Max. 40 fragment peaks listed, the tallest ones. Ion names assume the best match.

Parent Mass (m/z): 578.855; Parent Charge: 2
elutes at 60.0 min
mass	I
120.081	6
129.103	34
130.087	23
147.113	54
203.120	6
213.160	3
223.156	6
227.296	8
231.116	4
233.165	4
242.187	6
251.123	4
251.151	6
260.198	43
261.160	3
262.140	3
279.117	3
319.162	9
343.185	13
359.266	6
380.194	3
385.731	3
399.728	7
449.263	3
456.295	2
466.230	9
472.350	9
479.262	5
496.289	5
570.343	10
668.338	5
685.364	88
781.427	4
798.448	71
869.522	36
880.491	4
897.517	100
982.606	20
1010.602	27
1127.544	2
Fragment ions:
  147.113 y1
  260.198 y2
  359.266 y3
  472.350 y4
  456.295 b4
  570.343 b5
  685.364 b6
  343.185 b6^2
  798.448 b7
  399.728 b7^2
  897.517 b8
  449.263 b8^2
  1010.602 b9
  129.103 y1-H2O
  130.087 y1-NH3
  242.187 y2-H2O
  668.338 b6-NH3
  781.427 b7-NH3
  880.491 b8-NH3
  869.522 a8
  982.606 a9
  213.160 internal LV
Top candidate: RISVNDLVIK (0.99)
Calculated mass: 1155.6976 Da
Explained intensity: 86%
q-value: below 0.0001
Residues the ladder does not order: R1-V4

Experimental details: The sample material stems from Arabidopsis thaliana. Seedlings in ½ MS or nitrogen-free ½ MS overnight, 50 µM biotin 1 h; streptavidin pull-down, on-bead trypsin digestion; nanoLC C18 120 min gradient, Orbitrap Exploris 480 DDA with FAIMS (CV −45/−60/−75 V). The proteins were cleaved with trypsin. Peptides were fragmented with HCD and the spectra were recorded on Orbitrap Exploris 480.